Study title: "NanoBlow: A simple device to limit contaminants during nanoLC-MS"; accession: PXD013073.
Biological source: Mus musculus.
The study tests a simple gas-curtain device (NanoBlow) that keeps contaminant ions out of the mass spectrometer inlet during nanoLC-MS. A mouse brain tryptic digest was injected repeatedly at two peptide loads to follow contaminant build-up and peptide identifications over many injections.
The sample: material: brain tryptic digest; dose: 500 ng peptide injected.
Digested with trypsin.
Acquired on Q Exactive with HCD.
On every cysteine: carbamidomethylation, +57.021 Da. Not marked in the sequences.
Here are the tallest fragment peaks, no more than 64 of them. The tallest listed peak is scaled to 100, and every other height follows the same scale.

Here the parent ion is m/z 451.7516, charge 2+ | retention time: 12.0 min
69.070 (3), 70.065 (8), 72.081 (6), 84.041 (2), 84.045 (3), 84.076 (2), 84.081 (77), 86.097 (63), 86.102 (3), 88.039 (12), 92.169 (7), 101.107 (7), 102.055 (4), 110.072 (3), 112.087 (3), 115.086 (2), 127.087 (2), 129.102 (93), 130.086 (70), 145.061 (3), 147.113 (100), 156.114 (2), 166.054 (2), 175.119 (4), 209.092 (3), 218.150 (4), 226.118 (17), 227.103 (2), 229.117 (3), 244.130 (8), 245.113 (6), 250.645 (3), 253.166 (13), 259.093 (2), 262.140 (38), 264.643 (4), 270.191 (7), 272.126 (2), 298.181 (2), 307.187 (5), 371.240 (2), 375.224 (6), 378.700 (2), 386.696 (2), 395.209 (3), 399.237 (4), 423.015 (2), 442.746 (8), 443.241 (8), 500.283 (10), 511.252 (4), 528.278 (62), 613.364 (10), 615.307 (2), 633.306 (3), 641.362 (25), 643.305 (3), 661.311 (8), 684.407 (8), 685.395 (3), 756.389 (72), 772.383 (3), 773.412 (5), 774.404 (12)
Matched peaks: 84.045 (imm(E-18)), 84.081 (imm(K-17)), 86.097 (imm(L/I)), 88.039 (imm(D)), 101.107 (imm(K)), 102.055 (imm(E)), 112.087 (imm(R-17)), 129.102 (y1-18), 130.086 (y1-17), 147.113 (y1), 229.117 (ID internal), 244.130 (y2-18), 245.113 (y2-17), 253.166 (b2-17), 259.093 (EE internal), 262.140 (y2), 264.643 (b4^2), 270.191 (b2), 371.240 (a3), 375.224 (y3), 378.700 (b6^2), 386.696 (y6-17^2), 395.209 (y6^2), 399.237 (b3), 442.746 (precursor-18^2), 443.241 (precursor-17^2), 500.283 (a4), 511.252 (b4-17), 528.278 (b4), 613.364 (a5), 633.306 (y5), 641.362 (b5), 756.389 (b6), 772.383 (y6-17)
Assignment: IREEIDK (very strong)
Modified residues: none
Molecular formula: C38H67N11O14
Calculated mass: 901.4869 Da
Explained intensity: 85%
Cleavages seen: 6 of 6
Neutral mass: 901.489 Da